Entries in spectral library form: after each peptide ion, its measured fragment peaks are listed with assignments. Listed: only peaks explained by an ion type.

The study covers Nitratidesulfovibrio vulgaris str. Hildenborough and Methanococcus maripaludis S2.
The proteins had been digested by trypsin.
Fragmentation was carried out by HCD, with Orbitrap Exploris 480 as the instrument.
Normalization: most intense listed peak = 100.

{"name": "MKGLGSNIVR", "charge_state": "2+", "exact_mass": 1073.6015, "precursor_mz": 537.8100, "mz_array": [104.053,175.119,243.116,260.143,274.188,299.208,317.165,327.203,402.254,430.248,463.777,472.289,501.312,528.808,529.301,588.348,645.369,758.453,798.454,815.475,943.572], "intensity_array": [7.5,4.2,2.8,7.7,1.2,1.1,3.8,4.6,3.2,1.6,2.2,24.7,1.6,2.4,1.6,3.7,29.2,10.2,2.2,100.0,7.5], "assignment": ["immonium M","y1","b2-NH3","b2","y2","int. KGL","b3","int. NIV","a4","b4","y9-NH3++","y9++","y4","precursor-H2O++","precursor-NH3++","y5","y6","y7","y8-NH3","y8","y9"]}
Match confidence: very high

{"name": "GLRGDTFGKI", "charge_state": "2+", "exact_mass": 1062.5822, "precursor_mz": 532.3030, "mz_array": [120.081,143.118,171.114,260.198,317.219,499.264,523.295,523.786,600.314,719.379,747.381,776.407,804.403,932.498], "intensity_array": [10.0,15.9,7.4,11.8,10.3,15.3,9.2,7.5,18.7,32.5,44.9,16.4,100.0,10.7], "assignment": ["immonium F","a2","b2","y2","y3","b5","precursor-H2O++","precursor-NH3++","b6","y7-H2O","b7","a8","b8","b9"]}
Match confidence: very high

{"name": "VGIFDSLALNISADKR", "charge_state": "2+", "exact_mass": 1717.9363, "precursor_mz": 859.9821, "mz_array": [120.081,129.103,143.118,157.098,171.113,175.120,185.129,201.124,263.105,270.182,303.215,350.134,433.211,489.285,532.279,558.300,576.312,594.340,601.298,619.308,651.857,689.400,714.386,725.391,781.934,785.431,786.416,803.440,810.446,850.977,899.494,916.526,970.536,987.563,1100.647,1187.682,1302.708,1449.780], "intensity_array": [21.2,30.4,6.4,4.9,6.7,23.4,4.7,4.7,5.6,22.6,51.8,5.5,7.5,5.4,12.3,13.0,32.5,7.8,10.3,7.9,5.1,17.6,6.1,24.9,6.0,5.9,9.8,66.3,10.9,10.7,5.8,67.0,7.5,100.0,31.2,40.6,43.3,26.4], "assignment": ["immonium F","a2","int. GI-CO","b2","int. GI","y1","int. LA","int. SL","int. FD","b3","y2","int. FDS","int. GIFD","y4","b5","y5-H2O","y5","y11++","b6-H2O","b6","y12++","y6","b7-H2O","y13++","y14++","b8-H2O","y7-NH3","b8","y15++","precursor-H2O++","y8-NH3","b9","y9-NH3","y9","y10","y11","y12","y13"]}
Match confidence: very high

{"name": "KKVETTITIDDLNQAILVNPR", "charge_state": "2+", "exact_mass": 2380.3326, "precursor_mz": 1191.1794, "mz_array": [175.120,257.198,272.172,338.256,356.266,386.215,485.304,568.344,586.359,598.369,669.396,687.405,711.455,772.494,782.486,800.489,883.526,901.539,910.548,996.620,1014.621,1024.592,1127.129,1129.646,1137.680,1182.165,1244.674,1252.700,1357.754,1367.730,1480.809,1581.860,1599.857,1670.908,1694.952,1783.977,1796.000,1897.057,1996.158,2026.115,2125.177], "intensity_array": [6.1,18.8,35.4,6.4,24.7,67.8,35.7,8.6,26.6,59.5,9.9,31.2,18.6,5.9,37.8,89.7,9.7,38.9,13.5,11.6,42.7,24.9,29.5,27.8,39.3,74.1,22.8,45.4,11.1,70.9,40.5,100.0,6.0,8.6,30.0,13.8,17.9,20.9,14.0,13.4,7.1], "assignment": ["y1","b2","y2","b3-H2O","b3","y3","b4","b5-H2O","b5","y5","b6-H2O","b6","y6","a7","y7","b7","b8-H2O","b8","y8","b9-H2O","b9","y9","y20++","b10","y10","precursor-H2O++","b11","y11","b12","y12","y13","y14","b14","b15","y15","b16","y16","b17","b18","y18","y19"]}
Match confidence: very high

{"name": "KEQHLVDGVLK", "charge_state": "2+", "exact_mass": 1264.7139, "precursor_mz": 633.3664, "mz_array": [129.102,130.086,147.113,240.135,242.186,258.143,260.197,368.194,386.203,416.287,454.236,495.794,496.288,503.768,523.265,531.317,560.312,569.320,624.351,624.845,630.383,636.346,735.419,743.470,850.441,880.531,907.465,978.532,1006.535,1008.571,1119.617,1137.624], "intensity_array": [100.0,30.1,75.8,18.1,9.1,8.5,49.4,9.1,8.4,33.8,15.6,11.2,18.3,20.6,13.2,17.5,19.6,14.3,13.4,29.6,24.0,16.6,11.9,25.9,20.6,31.0,16.8,11.1,54.9,22.9,27.4,17.4], "assignment": ["y1-H2O","y1-NH3","y1","b2-H2O","y2-H2O","b2","y2","b3-H2O","b3","y4","b8++","y9-H2O++","y9-NH3++","b9++","b4","y5","b10++","y10++","precursor-H2O++","precursor-NH3++","y6","b5","b6","y7","b7","y8","b8","a9","b9","y9","b10","y10"]}
Match confidence: very high